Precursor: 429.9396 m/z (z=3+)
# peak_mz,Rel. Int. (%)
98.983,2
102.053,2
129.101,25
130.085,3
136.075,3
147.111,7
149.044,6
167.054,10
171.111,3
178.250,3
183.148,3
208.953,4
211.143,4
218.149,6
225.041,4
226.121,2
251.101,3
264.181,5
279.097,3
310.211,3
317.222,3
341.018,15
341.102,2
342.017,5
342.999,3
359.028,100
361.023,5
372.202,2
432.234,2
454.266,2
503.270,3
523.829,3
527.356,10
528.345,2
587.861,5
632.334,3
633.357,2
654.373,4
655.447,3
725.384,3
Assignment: LKDYLKPLVAK
Reliability: 99%
Modified residues: none; Formula: C62H106N14O15; Calculated mass: 1286.7962 Da; Error: +0.6 ppm; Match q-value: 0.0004; Precursor neutral mass: 1286.797 Da; Order not shown by the fragments: K2-L5, P7-L8
Ion assignments:
129.101  y1-H2O
130.085  y1-NH3
136.075  Y immonium
147.111  y1
218.149  y2
264.181  y5++
317.222  y3
527.356  y5
587.861  y10++
633.357  b5
655.447  y6

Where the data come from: Conditions of this sample: organism: Saccharomyces cerevisiae. Cleavage enzyme: trypsin. Ions fragmented via HCD.